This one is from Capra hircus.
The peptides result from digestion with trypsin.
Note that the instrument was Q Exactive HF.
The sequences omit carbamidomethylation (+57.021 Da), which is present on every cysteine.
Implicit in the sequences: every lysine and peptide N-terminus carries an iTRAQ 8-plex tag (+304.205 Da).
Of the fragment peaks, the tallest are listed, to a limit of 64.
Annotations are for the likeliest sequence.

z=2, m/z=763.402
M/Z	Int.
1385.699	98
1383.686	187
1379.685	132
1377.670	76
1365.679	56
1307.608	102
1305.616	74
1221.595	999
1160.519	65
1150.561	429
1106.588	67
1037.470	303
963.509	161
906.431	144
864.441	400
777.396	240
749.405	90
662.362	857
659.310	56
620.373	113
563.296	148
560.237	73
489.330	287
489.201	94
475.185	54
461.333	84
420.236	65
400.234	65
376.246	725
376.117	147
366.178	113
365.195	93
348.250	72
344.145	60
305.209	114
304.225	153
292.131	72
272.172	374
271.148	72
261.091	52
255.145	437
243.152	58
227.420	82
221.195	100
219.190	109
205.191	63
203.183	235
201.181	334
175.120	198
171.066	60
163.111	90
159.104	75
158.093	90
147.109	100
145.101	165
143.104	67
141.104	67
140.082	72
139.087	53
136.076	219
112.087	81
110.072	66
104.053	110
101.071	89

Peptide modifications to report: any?
No modification to report.

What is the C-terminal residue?
Arginine, R.

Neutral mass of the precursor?
In daltons, 1524.789, from (m/z − 1.00728) × 2.

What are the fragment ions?
y(1) 175.120
y(2) 272.172
y(3) 400.234
y(4) 563.296
y(5) 662.362
y(6) 777.396
y(7) 906.431
y(8) 1037.470
y(9) 1150.561
b(1) 376.246
b(2) 489.330
b(3) 620.373
b(4) 749.405
b(5) 864.441
b(6) 963.509
y(1)-NH3 158.093
y(2)-NH3 255.145
a(1) 348.250
a(2) 461.333
int ME 261.091
int YQ 292.131
int EDV 344.145
int MED 376.117
int MEDV 475.185
int LMED 489.201
imm(Q) 101.071
imm(M) 104.053
imm(R-NH3) 112.087
imm(Y) 136.076

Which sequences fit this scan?
ALMEDVYQPR (almost certain, 99%)

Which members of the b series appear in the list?
b1, b2, b3, b4, b5 and b6.

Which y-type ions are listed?
y1, y2, y3, y4, y5, y6, y7, y8 and y9.

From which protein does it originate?
Alpha-macroglobulin receptor-binding domain-containing protein (A0A8C2NE82), residues 249 to 258; it is shared, with other genes numbering 1.